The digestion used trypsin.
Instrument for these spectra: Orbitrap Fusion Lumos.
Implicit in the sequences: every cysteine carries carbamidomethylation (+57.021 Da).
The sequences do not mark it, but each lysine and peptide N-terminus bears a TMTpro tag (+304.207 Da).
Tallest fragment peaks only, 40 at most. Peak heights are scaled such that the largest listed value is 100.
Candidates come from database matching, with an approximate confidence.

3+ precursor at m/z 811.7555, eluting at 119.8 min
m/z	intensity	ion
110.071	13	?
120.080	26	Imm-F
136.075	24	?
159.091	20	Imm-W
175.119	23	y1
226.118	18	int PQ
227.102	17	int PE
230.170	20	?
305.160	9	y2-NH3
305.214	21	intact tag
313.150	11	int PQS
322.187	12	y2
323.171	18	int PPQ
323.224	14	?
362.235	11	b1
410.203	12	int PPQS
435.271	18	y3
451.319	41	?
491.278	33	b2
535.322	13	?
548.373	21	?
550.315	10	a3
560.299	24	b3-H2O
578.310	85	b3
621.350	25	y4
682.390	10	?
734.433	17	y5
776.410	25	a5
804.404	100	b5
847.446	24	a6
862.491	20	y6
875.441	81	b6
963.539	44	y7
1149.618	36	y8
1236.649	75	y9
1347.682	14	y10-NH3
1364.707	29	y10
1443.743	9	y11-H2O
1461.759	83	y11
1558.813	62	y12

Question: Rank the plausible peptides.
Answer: GESPEAPPQSWTQLWLFR - almost certain

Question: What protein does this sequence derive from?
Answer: Adenosine 3'-phospho 5'-phosphosulfate transporter 1 (Slc35b2, Q91ZN5), residues 21 to 38.

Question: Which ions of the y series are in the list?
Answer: y1, y2, y3, y4, y5, y6, y7, y8, y9, y10, y11 and y12.

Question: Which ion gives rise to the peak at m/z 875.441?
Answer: Identity of m/z 875.441: b6 - the first 6 residues (GESPEA), charge 1+.